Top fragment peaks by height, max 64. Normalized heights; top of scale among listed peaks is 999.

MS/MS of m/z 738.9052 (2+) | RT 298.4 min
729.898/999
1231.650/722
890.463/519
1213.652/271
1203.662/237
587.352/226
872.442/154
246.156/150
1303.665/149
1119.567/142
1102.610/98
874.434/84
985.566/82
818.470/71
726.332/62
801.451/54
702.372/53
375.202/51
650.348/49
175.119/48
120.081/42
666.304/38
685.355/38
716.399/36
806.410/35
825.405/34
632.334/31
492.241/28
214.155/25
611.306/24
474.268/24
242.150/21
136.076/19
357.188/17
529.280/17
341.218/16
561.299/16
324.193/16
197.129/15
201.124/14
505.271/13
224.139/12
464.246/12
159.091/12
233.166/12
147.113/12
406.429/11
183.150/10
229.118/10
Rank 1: QLVEALVDLVEAR, carrying a sodium ion in place of a proton (+21.982 Da) at an undetermined site
Reliability: 0.90
Protein: Pyrophosphate--fructose 6-phosphate 1-phosphotransferase (BN1205_067980, B9Q857)
Position in protein: 344-356
Taxon: Toxoplasma gondii
Measured neutral mass: 1475.796 Da
Annotation:
- y1, 175.12
- int(DL-CO), 201.12
- a2, 214.16
- b2-H2O, 224.14
- int(DL), 229.12
- b2, 242.15
- y2, 246.16
- b3-NH3, 324.19
- b3, 341.22
- y3-H2O, 357.19
- y3, 375.20
- a4, 464.25
- y4, 474.27
- b4, 492.24
- y5, 587.35
- y6-NH3, 685.36
- y6, 702.37
- parent-H2O²⁺, 729.90
- y7, 801.45
- b8-H2O, 872.44
- b8, 890.46
- y9, 985.57
- b10, 1102.61
- y10-NH3, 1119.57
- a11, 1203.66
- b11-H2O, 1213.65
- b11, 1231.65

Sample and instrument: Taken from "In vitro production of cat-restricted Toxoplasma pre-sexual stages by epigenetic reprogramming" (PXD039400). Organisms in this study: Homo sapiens and Toxoplasma gondii RH. The digesting enzyme was trypsin. Source instrument: Q Exactive HF.